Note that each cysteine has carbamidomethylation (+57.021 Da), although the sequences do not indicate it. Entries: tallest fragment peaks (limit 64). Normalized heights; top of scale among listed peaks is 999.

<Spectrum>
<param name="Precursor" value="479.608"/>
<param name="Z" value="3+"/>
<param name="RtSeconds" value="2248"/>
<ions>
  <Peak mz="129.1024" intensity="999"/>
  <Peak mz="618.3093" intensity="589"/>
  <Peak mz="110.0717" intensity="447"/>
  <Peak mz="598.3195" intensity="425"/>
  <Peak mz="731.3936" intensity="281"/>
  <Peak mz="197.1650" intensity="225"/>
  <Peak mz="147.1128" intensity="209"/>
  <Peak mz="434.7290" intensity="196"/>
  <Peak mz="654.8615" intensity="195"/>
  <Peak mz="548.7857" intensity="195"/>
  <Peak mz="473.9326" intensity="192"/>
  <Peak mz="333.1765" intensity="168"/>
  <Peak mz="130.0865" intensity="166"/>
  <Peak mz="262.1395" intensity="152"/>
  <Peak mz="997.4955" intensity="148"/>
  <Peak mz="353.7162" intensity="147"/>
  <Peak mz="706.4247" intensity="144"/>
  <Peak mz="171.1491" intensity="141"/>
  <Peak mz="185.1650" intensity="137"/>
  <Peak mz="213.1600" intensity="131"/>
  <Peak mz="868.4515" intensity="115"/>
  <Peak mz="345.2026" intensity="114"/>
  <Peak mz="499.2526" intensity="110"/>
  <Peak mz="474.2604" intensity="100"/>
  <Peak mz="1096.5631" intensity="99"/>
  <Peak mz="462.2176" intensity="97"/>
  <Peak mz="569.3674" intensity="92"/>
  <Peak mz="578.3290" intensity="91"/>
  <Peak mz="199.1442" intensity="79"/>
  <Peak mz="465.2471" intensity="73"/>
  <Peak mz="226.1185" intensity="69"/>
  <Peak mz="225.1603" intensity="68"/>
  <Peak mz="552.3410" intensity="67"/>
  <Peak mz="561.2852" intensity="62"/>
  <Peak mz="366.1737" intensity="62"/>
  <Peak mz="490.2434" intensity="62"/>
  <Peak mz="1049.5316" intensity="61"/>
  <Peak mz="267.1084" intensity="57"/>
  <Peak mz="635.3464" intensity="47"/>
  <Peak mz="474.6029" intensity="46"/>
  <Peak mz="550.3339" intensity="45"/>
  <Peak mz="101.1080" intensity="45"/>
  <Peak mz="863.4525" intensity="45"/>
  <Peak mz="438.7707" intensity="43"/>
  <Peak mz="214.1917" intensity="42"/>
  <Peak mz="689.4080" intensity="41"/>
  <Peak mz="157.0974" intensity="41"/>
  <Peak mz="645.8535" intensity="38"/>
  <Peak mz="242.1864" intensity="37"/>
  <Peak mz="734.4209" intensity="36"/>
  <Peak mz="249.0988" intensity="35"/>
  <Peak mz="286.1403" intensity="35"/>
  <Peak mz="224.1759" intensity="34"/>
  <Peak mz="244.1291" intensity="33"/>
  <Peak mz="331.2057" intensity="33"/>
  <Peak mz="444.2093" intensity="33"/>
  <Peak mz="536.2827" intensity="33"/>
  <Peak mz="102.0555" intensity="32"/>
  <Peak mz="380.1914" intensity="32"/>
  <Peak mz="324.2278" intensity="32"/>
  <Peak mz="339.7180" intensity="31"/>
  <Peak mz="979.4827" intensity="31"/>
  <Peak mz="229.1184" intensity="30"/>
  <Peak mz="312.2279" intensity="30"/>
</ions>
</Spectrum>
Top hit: KIVVEHLGVEADK
Est. probability: 99%
Chemical formula: C64H109N17O20
Theoretical neutral mass: 1435.8035 Da
Share of listed intensity explained: 88%
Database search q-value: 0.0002
Precursor neutral mass: 1435.802 Da
Explained peaks: 101.1080 a1, 102.0555 imm(E), 110.0717 imm(H), 129.1024 y1-H2O, 130.0865 y1-NH3, 147.1128 y1, 157.0974 int(GV), 171.1491 int(VV-CO), 185.1650 int(IV-CO), 199.1442 int(VV), 213.1600 int(IV), 214.1917 a2, 224.1759 b2-H2O, 225.1603 b2-NH3, 229.1184 int(VE), 242.1864 b2, 244.1291 y2-H2O, 249.0988 int(EH-H2O), 262.1395 y2, 267.1084 int(EH), 286.1403 int(GVE), 312.2279 int(IVV), 324.2278 b3-NH3, 333.1765 y3, 345.2026 b6-NH3²⁺, 353.7162 b6²⁺, 380.1914 int(EHL), 434.7290 y8²⁺, 438.7707 b8²⁺, 444.2093 y4-H2O, 462.2176 y4, 465.2471 int(VVEH), 473.9326 precursor-NH3³⁺, 490.2434 y9-H2O²⁺, 499.2526 y9²⁺, 548.7857 y10²⁺, 552.3410 b5-NH3, 561.2852 y5, 569.3674 b5, 598.3195 y11²⁺, 618.3093 y6, 645.8535 b12²⁺, 654.8615 y12²⁺, 706.4247 b6, 731.3936 y7, 868.4515 y8, 979.4827 y9-H2O, 997.4955 y9, 1096.5631 y10

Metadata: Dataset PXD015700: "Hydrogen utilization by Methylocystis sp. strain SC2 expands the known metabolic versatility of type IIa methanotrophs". organism=Methylocystis hydrogenophila. Experimental condition: strain: SC2; material: cells. Digestion was done with trypsin. The experiment used Q Exactive as its mass spectrometer.